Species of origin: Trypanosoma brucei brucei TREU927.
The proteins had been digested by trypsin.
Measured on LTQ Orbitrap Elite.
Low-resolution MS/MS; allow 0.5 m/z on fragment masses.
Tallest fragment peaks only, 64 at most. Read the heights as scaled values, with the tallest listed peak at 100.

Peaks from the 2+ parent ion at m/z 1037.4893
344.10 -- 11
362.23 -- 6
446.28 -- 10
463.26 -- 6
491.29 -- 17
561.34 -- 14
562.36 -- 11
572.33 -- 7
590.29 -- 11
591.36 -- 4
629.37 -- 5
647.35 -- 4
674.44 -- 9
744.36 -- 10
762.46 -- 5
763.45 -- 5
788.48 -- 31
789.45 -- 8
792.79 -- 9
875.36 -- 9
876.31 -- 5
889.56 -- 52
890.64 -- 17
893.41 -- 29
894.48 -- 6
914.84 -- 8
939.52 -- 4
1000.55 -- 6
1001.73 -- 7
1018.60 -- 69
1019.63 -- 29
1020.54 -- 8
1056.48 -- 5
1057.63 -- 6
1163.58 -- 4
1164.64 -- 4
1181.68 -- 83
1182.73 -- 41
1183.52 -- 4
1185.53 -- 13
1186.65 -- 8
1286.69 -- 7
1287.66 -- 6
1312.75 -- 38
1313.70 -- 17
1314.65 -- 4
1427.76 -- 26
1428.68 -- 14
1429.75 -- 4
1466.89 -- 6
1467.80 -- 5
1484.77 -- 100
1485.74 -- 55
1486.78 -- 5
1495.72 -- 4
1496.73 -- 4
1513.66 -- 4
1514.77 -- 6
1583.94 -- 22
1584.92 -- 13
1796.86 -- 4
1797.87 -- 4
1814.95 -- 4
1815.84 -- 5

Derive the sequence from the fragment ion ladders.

Charge 2+ and m/z 1037.4893 put the neutral mass of the precursor at 2072.964 Da.

y fragments, read from the C-terminus, starting with one water and one proton (19.018):
y(n) 446.28: +427.26 = a gap (residues unknown)
y(n) 561.34: +115.06 = D
y(n) 674.44: +113.10 = L/I
y(n) 788.48: +114.04 = N
y(n) 889.56: +101.08 = T
y(n) 1018.60: +129.04 = E
y(n) 1181.68: +163.08 = Y
y(n) 1312.75: +131.07 = M
y(n) 1427.76: +115.01 = D
y(n) 1484.77: +57.01 = G
y(n) 1583.94: +99.17 = V
Subtract the last y ion from the whole peptide (MH+): 490.03 = a gap (residues unknown)

b-ion series, N-terminus onward, starting at 1.007 (a proton):
b(n) 362.23: +361.22 = a gap (residues unknown)
b(n) 491.29: +129.06 = E
b(n) 590.29: +99.00 = V
b(n) 647.35: +57.06 = G
b(n) 762.46: +115.11 = D
b(n) 893.41: +130.95 = M
b(n) 1056.48: +163.07 = Y
b(n) 1185.53: +129.05 = E
b(n) 1286.69: +101.16 = T
b(n) 1513.66: +226.97 = possibly A + R, or K/Q + V, or L/I + N
b(n) 1814.95: +301.29 = possibly D + W
From the final b ion to the whole peptide (MH+ minus water): 241.01 = possibly K/Q + L/I

The complement of y 446.28 lies 186.25 from b 1814.95: possibly W, or A + D, or E + G, or S + V

The steps fix [gap 361.22]EVGDMYETNLD[gap 186.25][gap 241.01], where a mass stands for residues that they leave open. I and L are not distinguished.

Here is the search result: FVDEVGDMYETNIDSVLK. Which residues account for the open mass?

FVD accounts for the 361.22 gap (calc. 361.164).
SV accounts for the 186.25 gap (calc. 186.100).
LK accounts for the 241.01 gap (calc. 241.179).
Its calculated mass is 2072.961 Da, and the precursor gives 2072.964.

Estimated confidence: 0.99
Peak labels: 446.28 y4; 561.34 y5; 674.44 y6; 788.48 y7; 889.56 y8; 1018.60 y9; 1181.68 y10; 1312.75 y11; 1427.76 y12; 1484.77 y13; 1583.94 y14; 792.79 y14²⁺; 914.84 y16²⁺; 362.23 b3; 491.29 b4; 590.29 b5; 647.35 b6; 762.46 b7; 893.41 b8; 1056.48 b9; 1185.53 b10; 1286.69 b11; 1513.66 b13; 1814.95 b16; 1000.55 y9-H2O; 1163.58 y10-H2O; 344.10 b3-H2O; 572.33 b5-H2O; 629.37 b6-H2O; 744.36 b7-H2O; 875.36 b8-H2O; 1495.72 b13-H2O; 1796.86 b16-H2O; 463.26 a4; 789.45 y7 isotope; 876.31 b8-H2O isotope; 890.64 y8 isotope; 894.48 b8 isotope; 1019.63 y9 isotope; 1182.73 y10 isotope; 1186.65 b10 isotope; 1287.66 b11 isotope; 1313.70 y11 isotope; 1428.68 y12 isotope; 1485.74 y13 isotope; 1584.92 y14 isotope; 1815.84 b16 isotope